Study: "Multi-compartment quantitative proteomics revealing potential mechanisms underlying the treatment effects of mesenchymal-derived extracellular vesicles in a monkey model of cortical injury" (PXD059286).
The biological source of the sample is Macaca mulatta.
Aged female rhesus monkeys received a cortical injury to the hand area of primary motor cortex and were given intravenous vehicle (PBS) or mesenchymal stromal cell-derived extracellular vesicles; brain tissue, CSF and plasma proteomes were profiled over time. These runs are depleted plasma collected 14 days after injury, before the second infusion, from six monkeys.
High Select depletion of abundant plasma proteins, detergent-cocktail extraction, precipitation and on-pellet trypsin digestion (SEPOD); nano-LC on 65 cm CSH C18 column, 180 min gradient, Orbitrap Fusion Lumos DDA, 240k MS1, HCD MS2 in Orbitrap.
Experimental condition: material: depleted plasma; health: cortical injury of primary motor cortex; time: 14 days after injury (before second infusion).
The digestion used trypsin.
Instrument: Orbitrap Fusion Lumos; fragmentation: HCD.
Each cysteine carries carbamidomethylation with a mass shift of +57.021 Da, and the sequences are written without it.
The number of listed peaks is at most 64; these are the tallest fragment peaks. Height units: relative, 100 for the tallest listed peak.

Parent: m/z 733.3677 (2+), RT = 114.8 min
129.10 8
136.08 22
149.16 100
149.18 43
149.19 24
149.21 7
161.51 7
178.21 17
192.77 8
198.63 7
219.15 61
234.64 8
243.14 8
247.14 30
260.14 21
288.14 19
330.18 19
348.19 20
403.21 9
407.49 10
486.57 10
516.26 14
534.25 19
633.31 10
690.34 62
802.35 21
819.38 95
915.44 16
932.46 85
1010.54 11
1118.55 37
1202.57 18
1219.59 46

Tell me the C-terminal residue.
That is asparagine (N).

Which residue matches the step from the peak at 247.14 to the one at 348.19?
A residue mass of 101.05, that of threonine (T), matches the observed gap of 101.05.

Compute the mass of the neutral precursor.
1464.721 Da, found by subtracting 1.00728 from the m/z and multiplying the difference by 2.

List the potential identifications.
#1 FVTWIEGVMRNN	99%

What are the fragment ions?
a2 at 219.15, internal-IE at 243.14, b2 at 247.14, internal-TW-28 at 260.14, internal-TW at 288.14, b3-18 at 330.18, b3 at 348.19, b4-18 at 516.26, y4 at 534.25, y5 at 633.31, y6 at 690.34, y7-17 at 802.35, y7 at 819.38, y8-17 at 915.44, y8 at 932.46, y9 at 1118.55, y10-17 at 1202.57, y10 at 1219.59

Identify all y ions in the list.
y4, y5, y6, y7, y8, y9 and y10.